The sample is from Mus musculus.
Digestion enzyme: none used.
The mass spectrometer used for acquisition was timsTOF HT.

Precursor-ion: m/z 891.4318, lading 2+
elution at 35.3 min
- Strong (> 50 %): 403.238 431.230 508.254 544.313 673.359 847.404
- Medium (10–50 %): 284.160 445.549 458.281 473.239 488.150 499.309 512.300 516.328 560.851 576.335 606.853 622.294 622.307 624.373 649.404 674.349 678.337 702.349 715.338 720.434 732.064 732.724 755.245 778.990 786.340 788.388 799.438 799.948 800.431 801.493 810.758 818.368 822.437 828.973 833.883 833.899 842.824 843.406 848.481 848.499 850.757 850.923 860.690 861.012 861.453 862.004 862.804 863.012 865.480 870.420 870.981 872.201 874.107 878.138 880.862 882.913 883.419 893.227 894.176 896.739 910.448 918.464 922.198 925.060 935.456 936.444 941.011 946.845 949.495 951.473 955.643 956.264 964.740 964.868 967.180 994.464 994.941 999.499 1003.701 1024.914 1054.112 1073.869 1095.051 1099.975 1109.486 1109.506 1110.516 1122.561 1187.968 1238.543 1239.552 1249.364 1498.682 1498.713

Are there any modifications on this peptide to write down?
No.

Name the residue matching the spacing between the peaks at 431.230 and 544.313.
Measured gap 113.083 versus residue mass 113.084: a match to leucine or isoleucine (L/I).

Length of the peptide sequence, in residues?
It has 16 residues.

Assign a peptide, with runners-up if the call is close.
SPVFLEDFPQNPGTHP
ID confidence: secure, 99%
Other contenders: n/a

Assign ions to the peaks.
508.254 -> y5+; 847.404 -> y8+; 431.230 -> b4+; 673.359 -> b6+; 544.313 -> b5+; 935.456 -> b8+; 284.160 -> b3+; 788.388 -> b7+; 833.899 -> b15++; 622.294 -> y6+; 883.419 -> precursor-NH3++ isotope; 882.913 -> precursor-NH3++; 994.464 -> y9+; 1239.552 -> y11+ isotope; 1238.543 -> y11+; 1109.506 -> y10+; 1498.682 -> y13+

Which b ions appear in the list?
b3, b4, b5, b6, b7, b8 and b15.

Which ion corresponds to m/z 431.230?
m/z 431.230 is identified as b4+, representing the first 4 residues (SPVF), charge 1+.

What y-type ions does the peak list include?
y5, y6, y8, y9, y10, y11 and y13.

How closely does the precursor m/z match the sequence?
Calculated m/z: 891.4283; error: +3.9 ppm.